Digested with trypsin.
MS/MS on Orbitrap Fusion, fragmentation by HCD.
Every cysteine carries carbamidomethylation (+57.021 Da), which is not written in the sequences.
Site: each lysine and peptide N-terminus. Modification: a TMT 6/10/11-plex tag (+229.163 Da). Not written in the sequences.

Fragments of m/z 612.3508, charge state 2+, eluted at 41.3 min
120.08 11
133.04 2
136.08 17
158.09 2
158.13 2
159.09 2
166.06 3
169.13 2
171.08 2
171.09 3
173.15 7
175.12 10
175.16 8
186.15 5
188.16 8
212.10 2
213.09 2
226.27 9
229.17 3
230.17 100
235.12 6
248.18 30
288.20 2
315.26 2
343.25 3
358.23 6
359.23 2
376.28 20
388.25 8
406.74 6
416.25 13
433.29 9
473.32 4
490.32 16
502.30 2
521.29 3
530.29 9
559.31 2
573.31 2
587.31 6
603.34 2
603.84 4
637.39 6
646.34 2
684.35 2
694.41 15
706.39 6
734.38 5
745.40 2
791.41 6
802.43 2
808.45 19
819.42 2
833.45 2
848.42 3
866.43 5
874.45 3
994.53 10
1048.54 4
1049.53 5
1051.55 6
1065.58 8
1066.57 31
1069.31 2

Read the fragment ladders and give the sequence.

The neutral mass calculated from the precursor m/z 612.3508 and charge 2+ is 1222.687 Da.

The y series goes from the C-terminus, and its starting value is water plus a proton (19.018):
y1 376.28: +357.26 = K(+229.16)
y2 433.29: +57.01 = G
y3 490.32: +57.03 = G
y4 637.39: +147.07 = F
y5 694.41: +57.02 = G
y6 808.45: +114.04 = N
Taking the last y ion from MH+ leaves 415.24 = W with the terminal +229.16

Series: b; read from: N-terminus; start: a proton (1.007):
b1 416.25: +415.24 = W with the terminal +229.16
b2 530.29: +114.04 = N
b3 587.31: +57.02 = G
b4 734.38: +147.07 = F
b5 791.41: +57.03 = G
b6 848.42: +57.01 = G
From the last b ion up to MH+ less water: 357.26 = K(+229.16)

Match = WNGFGGK, mass (calc.) = 1222.686 Da.

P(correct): 0.99
Peak labels:
230.17,tag ion
376.28,y1
808.45,y6
490.32,y3
694.41,y5
416.25,b1
120.08,imm F
433.29,y2
530.29,b2
388.25,a1
706.39,a4
637.39,y4
791.41,b5
587.31,b3
734.38,b4
603.84,precursor-NH3^2+
848.42,b6
159.09,imm W
502.30,a2
559.31,a3
603.34,precursor-H2O^2+